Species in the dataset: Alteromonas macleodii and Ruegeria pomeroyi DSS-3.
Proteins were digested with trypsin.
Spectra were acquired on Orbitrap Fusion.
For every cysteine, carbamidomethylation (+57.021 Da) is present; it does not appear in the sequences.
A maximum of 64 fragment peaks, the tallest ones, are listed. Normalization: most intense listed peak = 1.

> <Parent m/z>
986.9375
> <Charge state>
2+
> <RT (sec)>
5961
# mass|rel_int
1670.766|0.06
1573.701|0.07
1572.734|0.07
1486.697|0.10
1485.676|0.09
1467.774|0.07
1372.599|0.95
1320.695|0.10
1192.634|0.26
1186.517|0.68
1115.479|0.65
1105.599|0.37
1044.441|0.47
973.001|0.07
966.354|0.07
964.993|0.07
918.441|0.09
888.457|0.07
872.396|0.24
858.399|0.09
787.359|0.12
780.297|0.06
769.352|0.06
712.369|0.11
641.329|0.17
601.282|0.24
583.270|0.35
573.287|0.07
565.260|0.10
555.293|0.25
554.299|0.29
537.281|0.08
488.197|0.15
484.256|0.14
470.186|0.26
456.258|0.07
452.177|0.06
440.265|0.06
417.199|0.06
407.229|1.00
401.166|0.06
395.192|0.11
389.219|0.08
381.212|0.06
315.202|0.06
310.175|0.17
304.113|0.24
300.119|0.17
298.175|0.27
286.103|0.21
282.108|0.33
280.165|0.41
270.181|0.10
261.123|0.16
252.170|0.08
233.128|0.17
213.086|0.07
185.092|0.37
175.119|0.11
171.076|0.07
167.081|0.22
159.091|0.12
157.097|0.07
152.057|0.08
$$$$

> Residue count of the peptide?
Peptide length = 18 residues.

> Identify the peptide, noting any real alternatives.
TSDPSIWAAGDCASFPYK
Probability correct: 99%

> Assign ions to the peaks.
y_2 = 310.175 | y_3 = 407.229 | y_4 = 554.299 | y_5 = 641.329 | y_6 = 712.369 | y_7 = 872.396 | y_9 = 1044.441 | y_10 = 1115.479 | y_11 = 1186.517 | y_12 = 1372.599 | y_13 = 1485.676 | b_3 = 304.113 | b_4 = 401.166 | b_5 = 488.197 | b_6 = 601.282 | b_7 = 787.359 | b_8 = 858.399 | y_3-H2O = 389.219 | b_2-H2O = 171.076 | b_3-H2O = 286.103 | b_5-H2O = 470.186 | b_6-H2O = 583.270 | b_7-H2O = 769.352 | a_6 = 573.287 | internal-PS-CO = 157.097 | internal-PS-H2O = 167.081 | internal-PS = 185.092 | internal-DP = 213.086 | internal-PY-CO = 233.128 | internal-PY = 261.123 | internal-PSI-H2O = 280.165 | internal-SDP-H2O = 282.108 | internal-PSI = 298.175 | internal-SDP = 300.119 | internal-PSIW = 484.256 | internal-PSIWA = 555.293 | Imm-W = 159.091

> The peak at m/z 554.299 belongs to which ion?
m/z 554.299 is due to y_4, that is, the last 4 residues (FPYK), charge 1+.

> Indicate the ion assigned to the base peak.
m/z 407.229: y_3, the last 3 residues (PYK), charge 1+.

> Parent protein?
Pyridine nucleotide-disulfide oxidoreductase family protein (SPO3737, Q5LM27, Ruegeria pomeroyi), residues 266 to 283.

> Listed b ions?
b3, b4, b5, b6, b7 and b8.